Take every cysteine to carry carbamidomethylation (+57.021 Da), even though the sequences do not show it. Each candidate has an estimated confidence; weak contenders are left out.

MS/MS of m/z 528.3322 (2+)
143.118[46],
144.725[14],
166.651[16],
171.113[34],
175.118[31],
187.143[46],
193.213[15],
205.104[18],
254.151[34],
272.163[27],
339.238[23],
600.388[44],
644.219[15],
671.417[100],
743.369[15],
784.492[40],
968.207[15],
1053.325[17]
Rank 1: GLTIAALQLR (confidence 99%)
Modifications: none
Theoretical neutral mass: 1054.6499 Da
Precursor mass error: -0.0 ppm
Bond coverage: 5 of 9
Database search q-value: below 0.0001
From protein: Nucleoside diphosphate kinase (ndkA, P9WJH7)
Taxon: Mycobacterium tuberculosis
Identified fragments: 143.118 (a2), 171.113 (b2), 175.118 (y1), 254.151 (b3-H2O), 272.163 (b3), 600.388 (y5), 671.417 (y6), 784.492 (y7)

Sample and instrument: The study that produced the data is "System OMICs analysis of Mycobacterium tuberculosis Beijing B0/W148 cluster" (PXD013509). The sample was prepared from Mycobacterium tuberculosis. Proteogenomic and multi-omics characterisation of Mycobacterium tuberculosis strain RUS_B0, a representative of the Beijing B0/W148 cluster, compared with reference strain H37Rv. Label-free proteomics of cultured cells was combined with genome and RNA-seq data to find expression differences, correct gene start sites and identify new genes; the H37Rv proteome came from a separate dataset. Experimental condition: material: cells; medium: Middlebrook 7H9 with OADC; extract: whole-cell lysate, in-gel trypsin digest. Enzyme: trypsin. Mass spectrometer: Q Exactive.